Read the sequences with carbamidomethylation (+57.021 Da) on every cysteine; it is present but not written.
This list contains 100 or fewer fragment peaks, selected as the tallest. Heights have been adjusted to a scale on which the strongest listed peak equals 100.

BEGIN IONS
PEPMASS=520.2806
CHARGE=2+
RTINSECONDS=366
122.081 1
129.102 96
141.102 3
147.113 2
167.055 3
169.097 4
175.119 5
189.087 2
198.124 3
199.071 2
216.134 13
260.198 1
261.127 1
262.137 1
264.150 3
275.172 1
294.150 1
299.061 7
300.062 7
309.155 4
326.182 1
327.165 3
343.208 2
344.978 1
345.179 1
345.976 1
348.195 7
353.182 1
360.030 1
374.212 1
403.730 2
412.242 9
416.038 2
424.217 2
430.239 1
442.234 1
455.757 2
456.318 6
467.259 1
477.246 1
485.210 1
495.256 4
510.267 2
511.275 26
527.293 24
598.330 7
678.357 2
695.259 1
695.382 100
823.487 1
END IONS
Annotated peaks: 141.102 = int PA-CO, 169.097 = int PA, 175.119 = y1+, 189.087 = a2+, 198.124 = int SK-H2O, 199.071 = b2-H2O+, 216.134 = int SK, 264.150 = y5++, 326.182 = y3-NH3+, 327.165 = b3-H2O+, 343.208 = y3+, 345.179 = b3+, 348.195 = y7++, 353.182 = int PAPS, 403.730 = y8-NH3++, 412.242 = y8++, 424.217 = b4-H2O+, 430.239 = y4+, 442.234 = b4+, 455.757 = y9++, 495.256 = b5-H2O+, 510.267 = y5-NH3+, 511.275 = parent-H2O++, 527.293 = y5+, 598.330 = y6+, 678.357 = y7-NH3+, 695.382 = y7+
Ranking: {"ESKPAPSPAR": 0.99}
Chemical formula: C44H74N14O15; Theoretical neutral mass: 1038.5458 Da; Mass error: +0.8 ppm; Intensity explained: 62%; Bonds covered: 8 of 9; From protein: NAD(P)-binding domain-containing protein (AXG93_960s1210, A0A176VIE5); Location: 589-598; Precursor neutral mass: 1038.547 Da

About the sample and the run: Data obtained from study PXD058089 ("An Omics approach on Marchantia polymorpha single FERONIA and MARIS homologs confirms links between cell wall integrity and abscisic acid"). The sample was prepared from Marchantia polymorpha. The peptides result from digestion with trypsin. The instrument was Q Exactive Plus, and the fragmentation method was HCD.